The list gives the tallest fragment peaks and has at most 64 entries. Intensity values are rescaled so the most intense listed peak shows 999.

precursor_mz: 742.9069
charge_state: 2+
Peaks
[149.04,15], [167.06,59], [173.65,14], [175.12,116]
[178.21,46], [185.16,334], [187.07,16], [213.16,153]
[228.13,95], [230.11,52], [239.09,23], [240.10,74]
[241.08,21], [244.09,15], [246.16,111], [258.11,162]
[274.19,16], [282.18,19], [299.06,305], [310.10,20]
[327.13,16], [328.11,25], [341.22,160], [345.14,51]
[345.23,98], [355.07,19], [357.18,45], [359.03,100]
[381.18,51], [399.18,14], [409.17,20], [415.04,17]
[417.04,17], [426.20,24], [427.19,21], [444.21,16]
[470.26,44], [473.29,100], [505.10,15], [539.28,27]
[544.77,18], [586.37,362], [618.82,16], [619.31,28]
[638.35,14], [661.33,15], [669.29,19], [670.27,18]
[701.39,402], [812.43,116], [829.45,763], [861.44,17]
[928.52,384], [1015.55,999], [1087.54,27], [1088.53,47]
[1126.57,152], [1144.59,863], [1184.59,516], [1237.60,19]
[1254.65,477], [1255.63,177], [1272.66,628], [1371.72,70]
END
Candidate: IVQESVQDLQVAR
Reliability: 99%
Elemental formula: C63H109N19O22; Monoisotopic mass: 1483.7995 Da; Explained intensity: 80%; Bonds covered: 12 of 12; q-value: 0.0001; Source protein: RNA helicase (LOC113501367, A0A7E5WDN9); Location: 63-75; Residues the ladder does not order: none
Ions assigned: 1015.55 is y(9); 1144.59 is y(10); 829.45 is y(7); 1272.66 is y(11); 1254.65 is y(11)-H2O; 701.39 is y(6); 928.52 is y(8); 586.37 is y(5); 185.16 is a(2); 1255.63 is y(11)-NH3; 258.11 is int(QE); 341.22 is b(3); 213.16 is b(2); 812.43 is y(7)-NH3; 175.12 is y(1); 246.16 is y(2); 473.29 is y(4); 345.23 is y(3); 228.13 is int(VQ); 240.10 is int(QE-H2O); 1371.72 is y(12); 230.11 is int(QE-CO); 345.14 is int(QES); 357.18 is int(VQE); 470.26 is b(4); 539.28 is b(5)-H2O; 444.21 is int(VQES); 327.13 is int(QES-H2O); 244.09 is int(QD); 638.35 is b(6)-H2O

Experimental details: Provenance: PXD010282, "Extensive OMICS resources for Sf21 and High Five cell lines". The study covers Spodoptera frugiperda and Trichoplusia ni. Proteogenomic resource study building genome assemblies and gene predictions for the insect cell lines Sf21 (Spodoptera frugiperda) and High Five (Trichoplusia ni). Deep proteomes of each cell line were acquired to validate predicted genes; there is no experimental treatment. Experimental condition: strain: High Five; material: cells; extract: tryptic peptides, high pH reversed-phase prefractionated; method: MaxQuant Andromeda peak list, HCD FTMS. Peptides were generated by digestion with trypsin. These are deconvoluted peaks, so an ion of higher charge, the precursor included, can appear at its 1+ m/z.